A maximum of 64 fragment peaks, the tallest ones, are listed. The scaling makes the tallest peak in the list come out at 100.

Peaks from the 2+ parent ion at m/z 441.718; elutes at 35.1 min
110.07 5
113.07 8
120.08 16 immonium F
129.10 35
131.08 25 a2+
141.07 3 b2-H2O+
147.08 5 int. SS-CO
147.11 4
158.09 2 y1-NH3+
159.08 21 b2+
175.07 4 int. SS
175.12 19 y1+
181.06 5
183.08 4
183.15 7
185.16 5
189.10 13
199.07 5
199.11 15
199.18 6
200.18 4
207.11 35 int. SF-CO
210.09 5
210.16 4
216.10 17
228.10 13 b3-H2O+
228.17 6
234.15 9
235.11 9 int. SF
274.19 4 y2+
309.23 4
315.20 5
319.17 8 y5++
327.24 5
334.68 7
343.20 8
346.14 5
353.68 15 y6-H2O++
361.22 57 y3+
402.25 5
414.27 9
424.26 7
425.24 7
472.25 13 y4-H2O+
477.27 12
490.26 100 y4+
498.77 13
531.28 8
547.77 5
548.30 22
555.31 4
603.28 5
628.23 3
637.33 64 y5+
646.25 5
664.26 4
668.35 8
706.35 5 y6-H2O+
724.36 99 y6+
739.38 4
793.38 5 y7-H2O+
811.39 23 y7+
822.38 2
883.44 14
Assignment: ASSFESVR
Posterior probability: 99%
Next best: -
Molecular formula: C37H59N11O14
Monoisotopic mass: 881.4243 Da
Species: Homo sapiens
Neutral mass: 881.421 Da
Residues whose order the peaks leave open: none

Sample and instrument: Sample species: Homo sapiens. Fragmentation type: HCD.